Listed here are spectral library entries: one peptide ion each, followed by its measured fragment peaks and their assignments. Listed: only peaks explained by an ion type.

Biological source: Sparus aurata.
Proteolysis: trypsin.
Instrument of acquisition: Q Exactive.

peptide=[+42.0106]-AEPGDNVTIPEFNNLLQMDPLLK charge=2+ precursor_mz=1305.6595
260.196, 3 "y(2)"
270.108, 11 "PGD internal"
384.151, 31 "PGDN internal"
470.333, 23 "y(4)"
483.219, 45 "PGDNV internal"
488.214, 3 "PEFN internal"
512.197, 4 "b(5)"
584.267, 14 "PGDNVT internal"
585.359, 6 "y(5)"
626.241, 3 "b(6)"
715.339, 8 "PEFNNL internal"
716.402, 4 "y(6)"
725.309, 24 "b(7)"
808.343, 7 "b(8)-H2O"
844.457, 6 "y(7)"
957.541, 6 "y(8)"
1184.668, 3 "y(10)"
1298.709, 4 "y(11)"
1445.781, 4 "y(12)"
1654.852, 9 "y(14)-NH3"
1671.876, 100 "y(14)"
1784.957, 6 "y(15)"
1886.008, 8 "y(16)"
Posterior probability: 0.99

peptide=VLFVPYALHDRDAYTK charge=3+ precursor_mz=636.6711
136.075, 23 "Y immonium"
147.112, 22 "y(1)"
185.164, 100 "a(2)"
213.159, 66 "b(2)"
248.160, 22 "y(2)"
332.159, 41 "PYA internal"
360.227, 24 "b(3)"
725.356, 90 "y(12)^2+"
868.412, 25 "y(7)"
1005.472, 31 "y(8)"
1189.603, 28 "y(10)"
Posterior probability: 0.99